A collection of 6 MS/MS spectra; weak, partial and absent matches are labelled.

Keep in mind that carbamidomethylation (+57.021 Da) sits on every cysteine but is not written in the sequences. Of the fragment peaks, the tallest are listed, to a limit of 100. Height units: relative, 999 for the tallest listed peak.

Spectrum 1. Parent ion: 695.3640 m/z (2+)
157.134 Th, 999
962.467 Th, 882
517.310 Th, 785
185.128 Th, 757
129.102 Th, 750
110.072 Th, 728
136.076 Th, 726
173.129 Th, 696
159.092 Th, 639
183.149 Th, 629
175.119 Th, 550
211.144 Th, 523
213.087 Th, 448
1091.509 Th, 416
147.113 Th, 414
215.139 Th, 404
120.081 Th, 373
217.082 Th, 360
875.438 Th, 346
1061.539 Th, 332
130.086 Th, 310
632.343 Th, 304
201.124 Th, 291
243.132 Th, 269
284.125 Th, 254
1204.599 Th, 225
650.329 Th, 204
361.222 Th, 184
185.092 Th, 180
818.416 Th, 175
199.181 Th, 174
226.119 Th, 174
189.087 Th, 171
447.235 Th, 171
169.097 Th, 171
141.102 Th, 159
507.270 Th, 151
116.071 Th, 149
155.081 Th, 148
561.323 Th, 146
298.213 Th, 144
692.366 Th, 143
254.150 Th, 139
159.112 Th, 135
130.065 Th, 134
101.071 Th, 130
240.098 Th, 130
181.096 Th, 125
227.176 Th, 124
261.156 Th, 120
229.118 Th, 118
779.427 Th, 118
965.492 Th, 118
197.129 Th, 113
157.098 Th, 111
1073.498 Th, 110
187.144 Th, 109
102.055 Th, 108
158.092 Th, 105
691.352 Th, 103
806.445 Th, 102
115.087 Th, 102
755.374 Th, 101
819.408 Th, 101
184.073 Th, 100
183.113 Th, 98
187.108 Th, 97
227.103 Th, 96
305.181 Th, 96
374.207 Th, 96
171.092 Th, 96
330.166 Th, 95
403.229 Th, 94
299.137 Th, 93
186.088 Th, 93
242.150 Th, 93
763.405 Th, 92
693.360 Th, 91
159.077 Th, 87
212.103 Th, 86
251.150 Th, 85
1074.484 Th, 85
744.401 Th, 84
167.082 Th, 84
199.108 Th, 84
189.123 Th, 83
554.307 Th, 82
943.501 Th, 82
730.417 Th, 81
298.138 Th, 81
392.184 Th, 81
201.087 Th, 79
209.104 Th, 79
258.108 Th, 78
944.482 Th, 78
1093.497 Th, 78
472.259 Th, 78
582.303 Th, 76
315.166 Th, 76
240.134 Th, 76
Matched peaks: 175.119 -> y1; 361.222 -> y3; 517.310 -> y5; 632.343 -> y6; 818.416 -> y7; 875.438 -> y8; 962.467 -> y9; 1091.509 -> y10; 1204.599 -> y11; 185.128 -> b2; 298.213 -> b3; 158.092 -> y1-NH3; 1073.498 -> y10-H2O; 1074.484 -> y10-NH3; 157.134 -> a2; 330.166 -> internal IES; 102.055 -> immonium E; 159.092 -> immonium W
Proposed peptides:
#1 AIIESGWDGVSVR as its M+1 isotope (99%)
Cleavages seen: 9 of 12

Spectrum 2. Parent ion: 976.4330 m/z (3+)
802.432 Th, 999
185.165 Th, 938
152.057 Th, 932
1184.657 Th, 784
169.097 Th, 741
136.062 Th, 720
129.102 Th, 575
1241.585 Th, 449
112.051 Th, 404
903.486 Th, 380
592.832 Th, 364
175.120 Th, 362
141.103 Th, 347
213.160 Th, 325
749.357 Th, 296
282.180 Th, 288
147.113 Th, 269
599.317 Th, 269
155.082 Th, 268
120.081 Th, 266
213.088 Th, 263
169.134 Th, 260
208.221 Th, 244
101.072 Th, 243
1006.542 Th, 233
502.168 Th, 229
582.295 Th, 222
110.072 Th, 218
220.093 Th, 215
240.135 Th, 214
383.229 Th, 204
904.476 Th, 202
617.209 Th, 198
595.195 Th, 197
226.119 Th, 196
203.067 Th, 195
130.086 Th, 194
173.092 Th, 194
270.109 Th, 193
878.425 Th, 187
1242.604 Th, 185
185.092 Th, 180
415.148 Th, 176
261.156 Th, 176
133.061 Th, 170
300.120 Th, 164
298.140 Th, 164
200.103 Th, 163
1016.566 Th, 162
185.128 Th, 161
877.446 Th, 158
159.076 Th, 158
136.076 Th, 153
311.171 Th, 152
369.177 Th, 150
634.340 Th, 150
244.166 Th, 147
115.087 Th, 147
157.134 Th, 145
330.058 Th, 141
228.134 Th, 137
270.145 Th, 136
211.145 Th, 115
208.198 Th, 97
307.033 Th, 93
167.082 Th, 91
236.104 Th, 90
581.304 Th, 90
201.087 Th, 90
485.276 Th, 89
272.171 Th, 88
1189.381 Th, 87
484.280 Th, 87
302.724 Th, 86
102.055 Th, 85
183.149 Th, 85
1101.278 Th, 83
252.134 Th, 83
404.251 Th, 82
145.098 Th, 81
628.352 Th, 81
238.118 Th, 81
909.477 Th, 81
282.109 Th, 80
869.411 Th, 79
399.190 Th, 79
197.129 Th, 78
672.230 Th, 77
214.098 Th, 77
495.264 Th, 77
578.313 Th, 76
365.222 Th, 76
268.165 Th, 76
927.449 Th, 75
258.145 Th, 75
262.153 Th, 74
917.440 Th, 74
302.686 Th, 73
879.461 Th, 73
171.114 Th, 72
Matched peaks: 147.113 -> y1; 404.251 -> y3; 634.340 -> y5; 802.432 -> y7; 903.486 -> y8; 1016.566 -> y9; 1184.657 -> y11; 592.832 -> y11^2; 628.352 -> y12^2; 213.160 -> b2; 129.102 -> y1-H2O; 130.086 -> y1-NH3; 258.145 -> y2-H2O; 185.165 -> a2; 240.135 -> internal APA; 252.134 -> internal TPA-H2O; 270.145 -> internal TPA; 282.109 -> internal PDS-H2O; 282.180 -> internal PAL; 300.120 -> internal PDS; 383.229 -> internal PALT; 399.190 -> internal VPDS; 415.148 -> internal PDSD; 617.209 -> internal PDSDSD; 102.055 -> immonium E
Proposed peptides:
#1 LVPDSDSDSDSDADAT[+79.9663]APALTPATEKEK as its M+1 isotope (25%)
#2 LVPDSDS[+79.9663]DSDSDADATAPALTPATEKEK as its M+1 isotope (20%)
#3 LVPDS[+79.9663]DSDSDSDADATAPALTPATEKEK as its M+1 isotope (20%)
#4 LVPDSDSDS[+79.9663]DSDADATAPALTPATEKEK as its M+1 isotope (15%)
#5 anything else (20%)

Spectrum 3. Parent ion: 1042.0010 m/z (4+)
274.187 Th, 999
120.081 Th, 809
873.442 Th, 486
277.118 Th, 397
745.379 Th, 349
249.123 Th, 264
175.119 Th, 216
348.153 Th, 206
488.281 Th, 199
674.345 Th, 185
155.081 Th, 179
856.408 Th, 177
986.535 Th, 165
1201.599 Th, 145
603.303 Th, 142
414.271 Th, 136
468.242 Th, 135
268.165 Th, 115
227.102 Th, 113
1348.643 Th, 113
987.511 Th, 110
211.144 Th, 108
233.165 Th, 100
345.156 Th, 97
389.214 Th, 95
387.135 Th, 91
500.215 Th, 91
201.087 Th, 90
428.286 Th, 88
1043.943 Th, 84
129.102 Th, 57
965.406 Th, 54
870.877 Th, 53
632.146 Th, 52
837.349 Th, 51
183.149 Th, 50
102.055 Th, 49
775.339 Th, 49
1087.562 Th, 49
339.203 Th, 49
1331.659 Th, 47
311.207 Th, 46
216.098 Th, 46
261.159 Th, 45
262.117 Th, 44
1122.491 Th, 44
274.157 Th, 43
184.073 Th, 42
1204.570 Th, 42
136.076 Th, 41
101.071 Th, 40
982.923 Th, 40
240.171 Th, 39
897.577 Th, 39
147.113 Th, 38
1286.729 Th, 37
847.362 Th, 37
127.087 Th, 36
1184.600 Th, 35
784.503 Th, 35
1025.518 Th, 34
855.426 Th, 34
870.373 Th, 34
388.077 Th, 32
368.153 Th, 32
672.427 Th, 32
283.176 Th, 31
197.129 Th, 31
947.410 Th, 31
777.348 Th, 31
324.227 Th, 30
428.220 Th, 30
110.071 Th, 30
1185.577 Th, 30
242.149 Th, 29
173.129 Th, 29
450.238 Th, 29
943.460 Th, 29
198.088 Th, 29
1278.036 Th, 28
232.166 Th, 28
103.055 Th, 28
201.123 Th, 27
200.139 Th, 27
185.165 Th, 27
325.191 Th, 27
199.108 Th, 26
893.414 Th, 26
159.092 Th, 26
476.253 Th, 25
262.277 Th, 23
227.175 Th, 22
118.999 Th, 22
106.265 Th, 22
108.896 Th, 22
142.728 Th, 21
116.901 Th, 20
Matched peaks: 175.119 -> y1; 274.187 -> y2; 389.214 -> y3; 488.281 -> y4; 603.303 -> y5; 674.345 -> y6; 745.379 -> y7; 873.442 -> y8; 986.535 -> y9; 1087.562 -> y10; 1201.599 -> y11; 277.118 -> b2; 348.153 -> b3; 847.362 -> b7; 1122.491 -> b9; 1043.943 -> b17^2; 855.426 -> y8-H2O; 856.408 -> y8-NH3; 428.220 -> y8-H2O^2; 1184.600 -> y11-NH3; 1331.659 -> y12-NH3; 249.123 -> a2; 127.087 -> internal PG-CO; 155.081 -> internal PG; 198.088 -> internal NT-H2O; 199.108 -> internal PE-CO; 201.087 -> internal EA; 216.098 -> internal NT; 227.102 -> internal PE; 233.165 -> internal LF-CO; 242.149 -> internal IQ; 261.159 -> internal LF; 262.117 -> internal FN; 268.165 -> internal PGI; 339.203 -> internal PGIA; 387.135 -> internal PEC; 468.242 -> internal PGIAE; 500.215 -> internal PECL; 775.339 -> internal PECLFQ; 101.071 -> immonium Q; 102.055 -> immonium E; 110.071 -> immonium H; 120.081 -> immonium F
Proposed peptides:
#1 FEAPECLFQPHLVDCDQPGIAEFLFNTIQAADVDVR as its M+3 isotope (90%)
Cleavages seen: 16 of 35

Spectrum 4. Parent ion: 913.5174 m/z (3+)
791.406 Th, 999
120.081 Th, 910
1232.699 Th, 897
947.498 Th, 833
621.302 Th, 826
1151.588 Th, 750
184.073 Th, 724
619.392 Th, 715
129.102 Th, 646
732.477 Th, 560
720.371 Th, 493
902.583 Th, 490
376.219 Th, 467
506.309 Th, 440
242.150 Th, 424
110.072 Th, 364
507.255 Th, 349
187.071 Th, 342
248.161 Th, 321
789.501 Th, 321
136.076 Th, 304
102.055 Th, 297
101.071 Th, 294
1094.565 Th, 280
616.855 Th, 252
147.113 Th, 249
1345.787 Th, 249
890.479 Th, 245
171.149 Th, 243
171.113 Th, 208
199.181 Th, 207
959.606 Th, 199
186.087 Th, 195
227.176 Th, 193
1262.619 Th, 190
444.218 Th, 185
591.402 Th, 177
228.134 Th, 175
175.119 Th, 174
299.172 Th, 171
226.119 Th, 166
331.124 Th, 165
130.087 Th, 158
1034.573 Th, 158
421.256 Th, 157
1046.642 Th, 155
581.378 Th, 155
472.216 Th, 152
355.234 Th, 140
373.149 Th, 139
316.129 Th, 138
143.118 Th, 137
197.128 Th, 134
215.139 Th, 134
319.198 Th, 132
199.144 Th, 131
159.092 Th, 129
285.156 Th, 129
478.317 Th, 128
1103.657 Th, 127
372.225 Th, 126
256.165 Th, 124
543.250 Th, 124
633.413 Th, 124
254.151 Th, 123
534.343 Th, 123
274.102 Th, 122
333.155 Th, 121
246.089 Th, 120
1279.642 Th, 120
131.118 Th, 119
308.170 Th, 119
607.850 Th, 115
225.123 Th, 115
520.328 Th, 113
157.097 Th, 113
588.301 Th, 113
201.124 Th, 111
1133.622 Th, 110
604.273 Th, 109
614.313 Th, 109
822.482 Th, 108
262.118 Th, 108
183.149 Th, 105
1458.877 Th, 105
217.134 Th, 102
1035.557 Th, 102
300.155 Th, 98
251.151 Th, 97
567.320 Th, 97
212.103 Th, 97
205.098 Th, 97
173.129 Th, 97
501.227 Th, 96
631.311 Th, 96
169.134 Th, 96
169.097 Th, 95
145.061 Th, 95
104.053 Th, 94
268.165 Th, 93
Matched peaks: 147.113 -> y1; 248.161 -> y2; 319.198 -> y3; 376.219 -> y4; 507.255 -> y5; 621.302 -> y6; 720.371 -> y7; 791.406 -> y8; 890.479 -> y9; 947.498 -> y10; 1094.565 -> y11; 1151.588 -> y12; 1279.642 -> y13; 199.144 -> b2; 256.165 -> b3; 506.309 -> b5; 619.392 -> b6; 732.477 -> b7; 789.501 -> b8; 902.583 -> b9; 959.606 -> b10; 1046.642 -> b11; 1103.657 -> b12; 1232.699 -> b13; 616.855 -> b13^2; 1345.787 -> b14; 1458.877 -> b15; 822.482 -> b17^2; 129.102 -> y1-H2O; 130.087 -> y1-NH3; 604.273 -> y6-NH3; 1262.619 -> y13-NH3; 607.850 -> b13-H2O^2; 171.149 -> a2; 478.317 -> a5; 591.402 -> a6; 143.118 -> internal GL-CO; 145.061 -> internal GS; 157.097 -> internal VG; 171.113 -> internal GL; 186.087 -> internal QG; 187.071 -> internal GE; 199.181 -> internal II-CO; 205.098 -> internal GF; 227.176 -> internal II; 228.134 -> internal GLG; 242.150 -> internal LQ; 246.089 -> internal NM; 251.151 -> internal LH; 262.118 -> internal GFG; 274.102 -> internal SGE; 285.156 -> internal AVN; 299.172 -> internal LQG; 300.155 -> internal GEI; 308.170 -> internal GLH; 331.124 -> internal GSGE; 333.155 -> internal QGF; 355.234 -> internal ILQ; 421.256 -> internal GLHI; 101.071 -> immonium Q; 102.055 -> immonium E; 104.053 -> immonium M; 110.072 -> immonium H; 120.081 -> immonium F
Proposed peptides:
#1 VVGLHIIGLGSGEILQGFGVAVNMGATK as its M+1 isotope (90%)
Cleavages seen: 25 of 27

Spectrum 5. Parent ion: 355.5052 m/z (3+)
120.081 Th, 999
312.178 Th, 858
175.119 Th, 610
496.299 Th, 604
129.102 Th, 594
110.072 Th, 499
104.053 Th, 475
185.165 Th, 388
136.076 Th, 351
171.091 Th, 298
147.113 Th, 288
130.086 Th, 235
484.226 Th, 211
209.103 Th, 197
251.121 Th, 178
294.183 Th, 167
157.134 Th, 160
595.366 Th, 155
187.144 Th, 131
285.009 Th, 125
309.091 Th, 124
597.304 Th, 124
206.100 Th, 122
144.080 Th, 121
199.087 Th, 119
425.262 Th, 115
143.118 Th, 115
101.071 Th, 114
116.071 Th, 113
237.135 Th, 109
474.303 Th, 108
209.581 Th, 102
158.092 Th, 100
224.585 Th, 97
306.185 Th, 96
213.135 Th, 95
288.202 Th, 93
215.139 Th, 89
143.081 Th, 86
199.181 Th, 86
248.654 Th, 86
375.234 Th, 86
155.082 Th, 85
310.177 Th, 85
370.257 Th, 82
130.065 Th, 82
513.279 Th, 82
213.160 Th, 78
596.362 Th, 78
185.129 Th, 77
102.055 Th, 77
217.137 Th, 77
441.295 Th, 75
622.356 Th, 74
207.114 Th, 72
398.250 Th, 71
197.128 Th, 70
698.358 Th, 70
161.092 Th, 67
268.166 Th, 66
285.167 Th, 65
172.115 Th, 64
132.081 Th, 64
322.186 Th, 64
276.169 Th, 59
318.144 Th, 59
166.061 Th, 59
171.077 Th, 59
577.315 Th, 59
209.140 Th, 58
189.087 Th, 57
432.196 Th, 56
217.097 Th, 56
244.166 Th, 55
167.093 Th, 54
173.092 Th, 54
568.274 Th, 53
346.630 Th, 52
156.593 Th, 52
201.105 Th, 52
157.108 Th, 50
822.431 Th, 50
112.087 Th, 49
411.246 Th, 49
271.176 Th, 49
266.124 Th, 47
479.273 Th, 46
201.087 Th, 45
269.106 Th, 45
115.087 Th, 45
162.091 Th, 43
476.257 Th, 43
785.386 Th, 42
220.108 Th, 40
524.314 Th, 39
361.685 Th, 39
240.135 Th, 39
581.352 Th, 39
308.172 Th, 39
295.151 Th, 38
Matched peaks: 175.119 -> y1; 312.178 -> y2; 156.593 -> y2^2; 484.226 -> y4; 698.358 -> y6; 785.386 -> y7; 157.108 -> y1-H2O; 158.092 -> y1-NH3; 295.151 -> y2-NH3; 251.121 -> a2; 104.053 -> immonium M; 110.072 -> immonium H; 112.087 -> immonium R-NH3; 120.081 -> immonium F
Proposed peptides:
#1 MFSTLGDHR as its M+1 isotope (99%)
Cleavages seen: 5 of 8

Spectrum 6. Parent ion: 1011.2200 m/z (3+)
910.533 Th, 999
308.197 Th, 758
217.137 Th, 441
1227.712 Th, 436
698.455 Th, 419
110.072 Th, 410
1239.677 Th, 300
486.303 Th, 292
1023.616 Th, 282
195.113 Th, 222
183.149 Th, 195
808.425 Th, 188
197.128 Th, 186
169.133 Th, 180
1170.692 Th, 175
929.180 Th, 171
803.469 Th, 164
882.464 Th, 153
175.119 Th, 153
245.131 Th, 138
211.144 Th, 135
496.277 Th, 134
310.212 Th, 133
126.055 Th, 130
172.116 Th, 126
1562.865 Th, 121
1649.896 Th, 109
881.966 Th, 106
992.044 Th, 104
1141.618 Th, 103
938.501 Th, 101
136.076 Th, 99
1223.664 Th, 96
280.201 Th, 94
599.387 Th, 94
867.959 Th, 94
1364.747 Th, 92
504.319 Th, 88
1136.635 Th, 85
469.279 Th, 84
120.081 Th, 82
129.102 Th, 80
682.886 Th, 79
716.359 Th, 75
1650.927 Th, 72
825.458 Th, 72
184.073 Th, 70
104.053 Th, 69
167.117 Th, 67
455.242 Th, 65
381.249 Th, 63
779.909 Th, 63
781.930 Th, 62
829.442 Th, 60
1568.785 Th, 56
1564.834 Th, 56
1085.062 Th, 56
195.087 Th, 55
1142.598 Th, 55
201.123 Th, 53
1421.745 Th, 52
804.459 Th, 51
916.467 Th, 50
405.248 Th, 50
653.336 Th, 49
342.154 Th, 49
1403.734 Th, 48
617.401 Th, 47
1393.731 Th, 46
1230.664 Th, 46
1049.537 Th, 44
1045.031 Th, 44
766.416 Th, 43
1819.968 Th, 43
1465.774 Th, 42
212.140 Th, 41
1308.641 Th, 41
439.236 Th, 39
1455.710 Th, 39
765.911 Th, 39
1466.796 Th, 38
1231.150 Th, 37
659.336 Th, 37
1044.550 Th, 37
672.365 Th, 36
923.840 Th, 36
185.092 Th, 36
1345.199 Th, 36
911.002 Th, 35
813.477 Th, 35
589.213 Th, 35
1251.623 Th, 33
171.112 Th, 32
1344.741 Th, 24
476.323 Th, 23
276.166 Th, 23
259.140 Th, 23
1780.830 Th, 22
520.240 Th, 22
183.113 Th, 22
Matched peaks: 175.119 -> y1; 276.166 -> y2; 486.303 -> y4; 599.387 -> y5; 698.455 -> y6; 813.477 -> y7; 910.533 -> y8; 1023.616 -> y9; 1170.692 -> y10; 1227.712 -> y11; 1364.747 -> y12; 682.886 -> y12^2; 1562.865 -> y14; 781.930 -> y14^2; 1649.896 -> y15; 825.458 -> y15^2; 992.044 -> y18^2; 1049.537 -> y19^2; 1085.062 -> y20^2; 1141.618 -> y21^2; 1239.677 -> y23^2; 1344.741 -> y25^2; 929.180 -> y26^3; 245.131 -> b2; 439.236 -> b4; 1564.834 -> b15; 259.140 -> y2-NH3; 469.279 -> y4-NH3; 1230.664 -> y23-H2O^2; 1231.150 -> y23-NH3^2; 217.137 -> a2; 167.117 -> internal PP-CO; 169.133 -> internal PV-CO; 171.112 -> internal GI; 183.113 -> internal IS-H2O; 183.149 -> internal LP-CO; 185.092 -> internal SP; 195.087 -> internal HG; 195.113 -> internal PP; 197.128 -> internal PV; 201.123 -> internal IS; 211.144 -> internal LP; 308.197 -> internal LPP; 310.212 -> internal IPV; 342.154 -> internal HGF; 381.249 -> internal PVLA; 405.248 -> internal PPIP; 455.242 -> internal HGFL; 496.277 -> internal PVLAD; 504.319 -> internal PPIPV; 617.401 -> internal PPIPVL; 653.336 -> internal PTHGFL; 659.336 -> internal PVLADY; 104.053 -> immonium M; 110.072 -> immonium H; 120.081 -> immonium F; 136.076 -> immonium Y
Proposed peptides:
#1 MLPPIPVLADYGISPTHGFLPDVLPLTR as its M+2 isotope (99%)
Cleavages seen: 22 of 27

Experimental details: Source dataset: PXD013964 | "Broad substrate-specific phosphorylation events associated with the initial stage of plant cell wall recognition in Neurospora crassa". The sample was sourced from Neurospora crassa. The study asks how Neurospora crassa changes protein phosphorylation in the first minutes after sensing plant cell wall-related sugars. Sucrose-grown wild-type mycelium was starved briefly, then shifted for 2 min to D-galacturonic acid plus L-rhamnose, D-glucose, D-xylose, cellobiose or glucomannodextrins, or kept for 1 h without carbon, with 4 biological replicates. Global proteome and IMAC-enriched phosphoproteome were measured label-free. For digestion, trypsin was used. These spectra were measured on Q Exactive.